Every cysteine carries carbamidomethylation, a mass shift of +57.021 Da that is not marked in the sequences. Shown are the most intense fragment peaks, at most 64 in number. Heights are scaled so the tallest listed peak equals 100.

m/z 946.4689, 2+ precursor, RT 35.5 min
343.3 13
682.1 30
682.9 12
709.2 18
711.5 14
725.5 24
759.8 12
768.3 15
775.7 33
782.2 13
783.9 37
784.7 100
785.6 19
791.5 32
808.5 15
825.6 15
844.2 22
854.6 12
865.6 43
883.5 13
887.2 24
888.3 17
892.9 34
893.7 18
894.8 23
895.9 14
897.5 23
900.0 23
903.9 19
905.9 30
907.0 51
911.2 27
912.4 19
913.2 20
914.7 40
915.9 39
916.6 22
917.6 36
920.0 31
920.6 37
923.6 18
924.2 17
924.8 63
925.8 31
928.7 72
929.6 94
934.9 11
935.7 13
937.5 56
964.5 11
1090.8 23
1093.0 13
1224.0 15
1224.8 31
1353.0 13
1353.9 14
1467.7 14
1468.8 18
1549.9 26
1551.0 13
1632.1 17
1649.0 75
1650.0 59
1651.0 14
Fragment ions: 343.3 is y3; 1467.7 is y12; 935.7 is b8; 1549.9 is b13; 775.7 is b13++; 1649.0 is b14; 937.5 is precursor-H2O++; 1551.0 is b13 isotope; 1650.0 is b14 isotope
Assignment: TPLLDEHEEENLEVPK
Probability: 90%
Alternative assignments: none
Modified residues: none | Formula: C82H130N20O31 | Mass error: +1.1 ppm | Explained intensity: 17% | Bond coverage: 4 of 15 | Residues whose order the peaks leave open: T1-L4, D5-E8, E9-E13, P15-K16

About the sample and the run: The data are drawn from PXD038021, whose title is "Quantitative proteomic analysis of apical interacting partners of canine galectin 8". Biological source: Canis lupus familiaris. Sample details: treatment: GST-galectin 8 pull-down; extract: apical biotinylation and two-step affinity purification. Enzymatic digestion was performed using trypsin. The instrument in this experiment was LTQ Orbitrap Elite; ions were fragmented by CID. MS2 resolution: low (0.5 m/z tolerance).